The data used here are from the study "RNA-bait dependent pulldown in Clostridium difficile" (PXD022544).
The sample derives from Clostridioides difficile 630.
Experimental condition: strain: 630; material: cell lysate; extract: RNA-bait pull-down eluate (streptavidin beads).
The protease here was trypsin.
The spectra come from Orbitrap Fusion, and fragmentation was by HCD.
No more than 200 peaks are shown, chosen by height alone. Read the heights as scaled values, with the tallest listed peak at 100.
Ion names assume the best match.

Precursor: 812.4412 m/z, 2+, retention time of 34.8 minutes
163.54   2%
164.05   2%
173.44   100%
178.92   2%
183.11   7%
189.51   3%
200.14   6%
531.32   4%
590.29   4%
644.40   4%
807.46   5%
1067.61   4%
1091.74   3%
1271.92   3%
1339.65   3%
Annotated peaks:
- y5, 531.32
- y6 +I, 644.40
- y7 +Y, 807.46
- y9 +FI, 1067.61
- a2, 200.14
Putative IDs:
1) QVSNQFIYIGDLVK | highly likely, 90%
Modifications: none
Chemical formula: C75H118N18O22
Monoisotopic mass: 1622.8668 Da
Precursor mass error: +0.6 ppm
Explained intensity: 16%
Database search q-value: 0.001
From protein: Nad dependent epimerase/dehydratase family protein (CD630_36040, Q181K7)
Protein positions: 182-195
Residues whose order the peaks leave open: Q1-Q5, F6-I7, G10-K14